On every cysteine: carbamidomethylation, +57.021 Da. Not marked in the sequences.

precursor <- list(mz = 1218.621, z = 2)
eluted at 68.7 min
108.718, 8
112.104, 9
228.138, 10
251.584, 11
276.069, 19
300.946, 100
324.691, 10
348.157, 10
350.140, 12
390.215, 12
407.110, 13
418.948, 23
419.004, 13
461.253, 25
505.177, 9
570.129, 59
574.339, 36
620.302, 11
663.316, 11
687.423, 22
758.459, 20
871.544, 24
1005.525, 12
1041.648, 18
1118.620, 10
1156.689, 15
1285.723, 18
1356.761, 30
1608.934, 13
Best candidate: YDAIDQM[Oxidation]NLAEDGILAIIANTR
Chance of being right: 0.99
Modifications: oxidation on M7
Molecular formula: C104H170N28O37S
Bonds covered: 11 of 21
Measured neutral mass: 2435.227 Da
Order taken from the database: Y1-A3, I4-L9, G13-I14, N20-R22
Peak annotations: b3 = 350.140, y3 = 390.215, y4 = 461.253, DQM[Oxidation]N internal = 505.177, y5 = 574.339, y6 = 687.423, y7 = 758.459, y8 = 871.544, y10 = 1041.648, y11 = 1156.689, y12 = 1285.723, y13 = 1356.761

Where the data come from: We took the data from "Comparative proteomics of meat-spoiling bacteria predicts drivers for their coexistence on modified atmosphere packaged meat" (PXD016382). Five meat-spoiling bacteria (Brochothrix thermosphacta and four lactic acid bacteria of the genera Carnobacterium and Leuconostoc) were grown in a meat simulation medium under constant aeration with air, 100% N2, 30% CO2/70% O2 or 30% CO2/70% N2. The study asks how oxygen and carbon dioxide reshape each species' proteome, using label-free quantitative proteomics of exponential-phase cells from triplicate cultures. Conditions of this sample: material: bacterial cells; medium: meat simulation medium; time: exponential growth phase. The protease used was trypsin. Tandem mass spectra were obtained on Q Exactive HF-X by means of HCD fragmentation.